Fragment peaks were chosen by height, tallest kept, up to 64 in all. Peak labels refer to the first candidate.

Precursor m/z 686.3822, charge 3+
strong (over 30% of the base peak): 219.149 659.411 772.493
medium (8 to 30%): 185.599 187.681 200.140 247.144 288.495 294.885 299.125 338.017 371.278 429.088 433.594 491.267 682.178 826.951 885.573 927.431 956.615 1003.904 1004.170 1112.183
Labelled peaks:
219.15: a2
247.14: b2
659.41: y6
772.49: y7
885.57: y8
956.62: y9
Rank 1: FVLSGDFYTAAILANTIIK
Posterior probability: 0.90
Competing matches: nothing close
Modified residues: none
Calculated monoisotopic mass: 2056.1245 Da
Share of listed intensity explained: 48%
Backbone bonds with an ion: 5 of 18
Source protein: Coatomer subunit beta (SEC26, P41810)
Location: 555-573

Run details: This one is from Saccharomyces cerevisiae. Conditions of this sample: material: affinity pull-down eluate. The peptides come from proteins digested with trypsin. Note that the instrument was Orbitrap Fusion Lumos. Peaks come from MaxQuant's processed lists, in which most multiply charged fragments are given as 1+.